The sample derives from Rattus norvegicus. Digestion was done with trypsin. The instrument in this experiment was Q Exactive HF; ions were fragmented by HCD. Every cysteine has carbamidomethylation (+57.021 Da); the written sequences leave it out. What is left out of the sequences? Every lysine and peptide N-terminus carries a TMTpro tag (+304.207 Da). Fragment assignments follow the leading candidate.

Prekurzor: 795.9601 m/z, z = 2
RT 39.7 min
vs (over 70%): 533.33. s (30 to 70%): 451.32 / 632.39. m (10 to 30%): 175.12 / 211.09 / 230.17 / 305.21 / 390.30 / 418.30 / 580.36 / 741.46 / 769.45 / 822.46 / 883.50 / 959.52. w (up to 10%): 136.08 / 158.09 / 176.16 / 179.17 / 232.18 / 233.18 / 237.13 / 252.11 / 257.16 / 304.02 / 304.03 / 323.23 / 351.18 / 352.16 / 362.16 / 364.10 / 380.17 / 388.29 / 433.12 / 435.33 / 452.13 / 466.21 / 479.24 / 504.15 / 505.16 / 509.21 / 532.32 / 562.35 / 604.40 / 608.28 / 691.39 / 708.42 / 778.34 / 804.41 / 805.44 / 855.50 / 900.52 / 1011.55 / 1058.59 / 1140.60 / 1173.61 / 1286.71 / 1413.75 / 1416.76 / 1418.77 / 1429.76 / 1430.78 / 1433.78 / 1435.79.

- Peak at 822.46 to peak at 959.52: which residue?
  The separation is 137.06, consistent with histidine (H) at residue mass 137.06.

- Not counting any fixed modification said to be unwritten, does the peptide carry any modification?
  No reportable modification.

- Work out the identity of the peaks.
  y1 = 451.32, y2 = 580.36, y3 = 708.42, y4 = 822.46, y5 = 959.52, y6 = 1058.59, y7 = 1173.61, b1 = 418.30, b2 = 533.33, b3 = 632.39, b4 = 769.45, b5 = 883.50, b6 = 1011.55, b7 = 1140.60, y2-H2O = 562.35, y3-NH3 = 691.39, y4-NH3 = 805.44, a1 = 390.30, a3 = 604.40, a4 = 741.46, a5 = 855.50, VH internal = 237.13, HN internal = 252.11, VHN internal = 351.18, DVH internal = 352.16, HNQ internal = 380.17, DVHN internal = 466.21, VHNQ internal = 479.24, HNQE internal = 509.21, whole tag = 305.21

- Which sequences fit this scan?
  LDVHNQEK, confident

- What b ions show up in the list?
  b1, b2, b3, b4, b5, b6 and b7.